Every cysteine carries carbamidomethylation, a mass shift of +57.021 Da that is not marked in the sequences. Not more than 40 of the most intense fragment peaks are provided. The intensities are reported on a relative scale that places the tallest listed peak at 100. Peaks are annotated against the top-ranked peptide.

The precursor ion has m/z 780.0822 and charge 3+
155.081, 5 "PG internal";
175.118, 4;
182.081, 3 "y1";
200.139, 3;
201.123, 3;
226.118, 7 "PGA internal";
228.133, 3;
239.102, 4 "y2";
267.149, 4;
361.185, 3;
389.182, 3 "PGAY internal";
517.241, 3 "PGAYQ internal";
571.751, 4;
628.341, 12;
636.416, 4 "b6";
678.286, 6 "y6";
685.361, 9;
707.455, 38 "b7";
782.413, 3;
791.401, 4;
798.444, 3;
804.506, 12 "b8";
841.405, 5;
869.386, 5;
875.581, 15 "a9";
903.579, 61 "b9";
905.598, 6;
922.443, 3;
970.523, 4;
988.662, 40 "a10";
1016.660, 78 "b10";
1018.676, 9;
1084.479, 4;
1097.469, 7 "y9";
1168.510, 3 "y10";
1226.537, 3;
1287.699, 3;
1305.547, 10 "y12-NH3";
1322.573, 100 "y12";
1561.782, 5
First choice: RPGIIVAPVLPGAYQQSHSQGY
Match probability: 0.90
Chemical formula: C106H164N30O30 | Theoretical neutral mass: 2337.2230 Da | Matched intensity: 79% | Bond coverage: 10 of 21 | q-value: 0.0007 | Taxon: Homo sapiens | Specificity: one end was not made by the enzyme | Order not fixed by the main ion series: R1-V6, P11-G12, Y14-Q16, S17-Q20

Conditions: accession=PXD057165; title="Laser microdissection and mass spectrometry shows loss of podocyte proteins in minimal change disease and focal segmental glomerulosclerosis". Taxonomy: Homo sapiens. Conditions of this sample: material: kidney glomeruli (laser-microdissected, FFPE biopsy); clinical group: membranous nephropathy. For digestion, trypsin was used. Which instrument? Q Exactive.